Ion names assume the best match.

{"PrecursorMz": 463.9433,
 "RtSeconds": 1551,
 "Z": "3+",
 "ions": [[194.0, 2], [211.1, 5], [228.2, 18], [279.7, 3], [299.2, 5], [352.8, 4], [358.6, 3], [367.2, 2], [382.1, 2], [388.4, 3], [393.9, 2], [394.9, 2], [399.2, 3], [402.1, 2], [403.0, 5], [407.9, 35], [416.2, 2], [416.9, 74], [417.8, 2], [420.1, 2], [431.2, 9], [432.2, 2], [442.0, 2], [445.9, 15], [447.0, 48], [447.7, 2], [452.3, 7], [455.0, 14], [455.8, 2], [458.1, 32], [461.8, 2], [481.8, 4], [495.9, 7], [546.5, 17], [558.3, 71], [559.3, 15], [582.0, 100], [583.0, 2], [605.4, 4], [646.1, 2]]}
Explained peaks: y5 = 558.3, y5^2+ = 279.7, y6^2+ = 495.9, y7^2+ = 546.5, y8^2+ = 582.0, y9^2+ = 646.1, y9^3+ = 431.2, b2 = 228.2, b3 = 299.2, b5^2+ = 416.9, b2-17 = 211.1, b5-18^2+ = 407.9, precursor-18^3+ = 458.1, y5 13C = 559.3
Best hit: VQATK(+304.21)PQASR, probability 99%
Molecular formula: C53[13C]7H105N17[15N]2O18; Explained intensity: 74%; Cleavages seen: 5 of 9; Protein: pre-rRNA 2'-O-ribose RNA methyltransferase FTSJ3 (FTSJ3, Q8IY81); Protein positions: 178-187; Taxon: Homo sapiens; Precursor neutral mass: 1388.808 Da; Order not shown by the fragments: P6-R10

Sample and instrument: Species sampled: Homo sapiens. Sample conditions: strain: neuroblastoma cell line expressing inducible ALK-BirA*; material: cells; extract: streptavidin pull-down of biotinylated proteins. The protein sample was treated with trypsin for digestion. Instrument: Orbitrap Fusion Lumos (fragmentation by CID). MS2 resolution: low (0.5 m/z tolerance).